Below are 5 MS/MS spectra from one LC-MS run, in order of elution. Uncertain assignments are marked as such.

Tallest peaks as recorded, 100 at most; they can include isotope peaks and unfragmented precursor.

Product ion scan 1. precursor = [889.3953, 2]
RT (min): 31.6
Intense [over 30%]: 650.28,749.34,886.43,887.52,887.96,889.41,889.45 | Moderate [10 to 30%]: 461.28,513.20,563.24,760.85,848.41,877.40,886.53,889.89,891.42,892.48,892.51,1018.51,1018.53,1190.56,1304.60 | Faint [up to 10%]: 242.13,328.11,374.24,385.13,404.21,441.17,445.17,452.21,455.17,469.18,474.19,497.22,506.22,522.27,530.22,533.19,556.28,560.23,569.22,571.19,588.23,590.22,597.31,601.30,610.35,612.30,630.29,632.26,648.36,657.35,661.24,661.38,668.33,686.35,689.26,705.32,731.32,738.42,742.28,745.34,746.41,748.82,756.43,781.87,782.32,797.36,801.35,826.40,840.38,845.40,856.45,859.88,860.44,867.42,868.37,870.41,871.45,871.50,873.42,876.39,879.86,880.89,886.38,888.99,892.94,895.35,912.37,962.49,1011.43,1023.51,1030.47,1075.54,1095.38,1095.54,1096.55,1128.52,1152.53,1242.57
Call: EESGANN(deam)GGLVVSGDESR
Conf.: very strong, 99%
Elemental formula: C69H112N22O33
Calculated monoisotopic mass: 1776.7762 Da
Fragment ions:
328.11,b3-18
385.13,b4-18
474.19,b5
506.22,y4
560.23,a6
563.24,y5
588.23,b6
632.26,y6-18
650.28,y6
731.32,y7-18
749.34,y7
848.41,y8
880.89,p-17^2
912.37,b10-18
1011.43,b11-18
1018.51,y10
1075.54,y11
1128.52,b12
1190.56,y12
1304.60,y13

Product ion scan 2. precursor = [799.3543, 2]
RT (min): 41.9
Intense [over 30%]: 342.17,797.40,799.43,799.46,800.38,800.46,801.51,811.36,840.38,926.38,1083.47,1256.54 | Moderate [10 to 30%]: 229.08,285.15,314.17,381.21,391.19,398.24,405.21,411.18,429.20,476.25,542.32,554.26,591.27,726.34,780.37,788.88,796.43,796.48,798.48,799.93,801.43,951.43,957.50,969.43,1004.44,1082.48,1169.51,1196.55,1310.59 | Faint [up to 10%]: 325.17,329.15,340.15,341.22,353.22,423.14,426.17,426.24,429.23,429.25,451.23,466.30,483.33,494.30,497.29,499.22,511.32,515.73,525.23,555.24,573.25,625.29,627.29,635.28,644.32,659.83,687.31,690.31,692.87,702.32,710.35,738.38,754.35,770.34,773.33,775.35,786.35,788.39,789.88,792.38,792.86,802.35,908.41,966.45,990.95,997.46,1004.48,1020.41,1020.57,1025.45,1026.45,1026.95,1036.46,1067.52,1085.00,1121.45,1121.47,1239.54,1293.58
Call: (ac)-DAISSGVDGYDAETR
Conf.: strong, 90%
Elemental formula: C65H100N18O29
Calculated monoisotopic mass: 1596.6904 Da
Fragment ions:
229.08,b2
314.17,a3
329.15,int. GVDG
342.17,b3
405.21,y3
411.18,b4-18
429.20,b4
476.25,y4
555.24,b6-18
573.25,b6
591.27,y5
811.36,y7
926.38,y8
1025.45,y9
1026.45,y9 isotope
1082.48,y10
1169.51,y11
1256.54,y12

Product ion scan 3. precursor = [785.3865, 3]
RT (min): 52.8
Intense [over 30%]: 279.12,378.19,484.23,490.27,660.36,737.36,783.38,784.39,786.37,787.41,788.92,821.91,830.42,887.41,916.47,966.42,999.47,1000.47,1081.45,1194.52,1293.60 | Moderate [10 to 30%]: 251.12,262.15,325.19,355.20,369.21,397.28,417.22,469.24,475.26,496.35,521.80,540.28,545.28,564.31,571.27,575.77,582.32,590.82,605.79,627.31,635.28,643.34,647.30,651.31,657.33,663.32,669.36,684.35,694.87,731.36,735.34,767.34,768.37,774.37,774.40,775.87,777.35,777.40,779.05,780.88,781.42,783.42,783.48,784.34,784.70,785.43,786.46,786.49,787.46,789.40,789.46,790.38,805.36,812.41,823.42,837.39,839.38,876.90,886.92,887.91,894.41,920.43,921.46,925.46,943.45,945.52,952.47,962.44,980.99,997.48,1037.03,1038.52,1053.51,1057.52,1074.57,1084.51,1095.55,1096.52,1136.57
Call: GSPINISQMVAC(cam)VGQQTVN(deam)GHR
Conf.: moderate, 75%
Fragment ions:
355.20,b4
369.21,y3
469.24,b5
484.23,y4
564.31,b6-18
582.32,b6
669.36,b7
684.35,y6
737.36,y20^3
812.41,y7
886.92,y16^2
887.41,y16^2 isotope
887.91,y16^2 2nd isotope
943.45,y17^2
997.48,y9
1000.47,y18^2
1096.52,y20-18^2

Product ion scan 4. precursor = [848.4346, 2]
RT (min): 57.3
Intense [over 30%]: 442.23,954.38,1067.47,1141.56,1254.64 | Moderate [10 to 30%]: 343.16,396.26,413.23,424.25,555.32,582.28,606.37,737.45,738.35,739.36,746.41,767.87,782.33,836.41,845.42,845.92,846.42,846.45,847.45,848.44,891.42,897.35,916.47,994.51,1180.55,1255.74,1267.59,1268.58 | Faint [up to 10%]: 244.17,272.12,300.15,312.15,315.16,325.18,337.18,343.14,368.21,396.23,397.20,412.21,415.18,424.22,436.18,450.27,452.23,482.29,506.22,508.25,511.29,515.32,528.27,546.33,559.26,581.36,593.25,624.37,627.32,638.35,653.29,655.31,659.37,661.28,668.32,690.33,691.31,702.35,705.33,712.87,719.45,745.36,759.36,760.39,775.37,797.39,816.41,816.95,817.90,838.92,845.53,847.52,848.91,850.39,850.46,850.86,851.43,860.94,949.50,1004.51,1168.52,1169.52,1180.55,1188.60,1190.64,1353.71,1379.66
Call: N(deam)GVAVIM(ox)FTSGSTGLPK
Conf.: strong, 95%
Elemental formula: C74H122N18O25S
Calculated monoisotopic mass: 1694.8549 Da
Fragment ions:
244.17,y2
272.12,b3
315.16,a4
343.16,b4
396.26,y4-18
424.22,b5-18
442.23,b5
515.32,y5
555.32,b6
638.35,b7-64
659.37,y7
702.35,b7
712.87,y14^2
746.41,y8
994.51,y10
1141.56,y11
1190.64,y12-64
1254.64,y12
1353.71,y13

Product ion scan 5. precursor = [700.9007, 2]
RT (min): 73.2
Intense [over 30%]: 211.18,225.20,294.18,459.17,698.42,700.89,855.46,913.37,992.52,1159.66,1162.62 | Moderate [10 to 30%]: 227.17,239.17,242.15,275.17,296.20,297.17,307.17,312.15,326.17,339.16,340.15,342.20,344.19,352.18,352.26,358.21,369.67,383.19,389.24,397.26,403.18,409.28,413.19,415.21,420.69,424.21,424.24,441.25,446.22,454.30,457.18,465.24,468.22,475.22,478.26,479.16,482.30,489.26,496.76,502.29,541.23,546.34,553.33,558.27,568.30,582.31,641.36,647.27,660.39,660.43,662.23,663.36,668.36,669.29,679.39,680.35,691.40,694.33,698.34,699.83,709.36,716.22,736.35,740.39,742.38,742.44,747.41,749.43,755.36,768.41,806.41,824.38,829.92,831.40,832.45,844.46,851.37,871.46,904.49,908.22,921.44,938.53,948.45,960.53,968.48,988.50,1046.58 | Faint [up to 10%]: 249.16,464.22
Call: (+26)-VIGLHLYDGLFK
Conf.: strong, 85%
Calculated monoisotopic mass: 1399.7864 Da
Fragment ions:
211.18,a2
239.17,b2
294.18,y2
296.20,b3
409.28,b4
496.76,y8^2
546.34,b5
742.38,y6
855.46,y7
992.52,y8
1162.62,y10

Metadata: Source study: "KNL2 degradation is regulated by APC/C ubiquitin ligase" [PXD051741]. The sample analysed here came from Arabidopsis thaliana. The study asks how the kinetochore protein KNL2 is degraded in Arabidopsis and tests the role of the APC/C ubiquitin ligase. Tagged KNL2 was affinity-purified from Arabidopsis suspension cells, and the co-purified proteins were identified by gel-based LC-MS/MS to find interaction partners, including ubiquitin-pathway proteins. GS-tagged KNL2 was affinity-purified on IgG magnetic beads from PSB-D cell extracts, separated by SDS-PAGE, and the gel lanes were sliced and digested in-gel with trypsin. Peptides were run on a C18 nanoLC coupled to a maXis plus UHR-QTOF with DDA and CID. The sample: extract: IgG bead affinity purification, in-gel tryptic digest. Proteolytic enzyme: trypsin. Mass spectrometer used: maXis.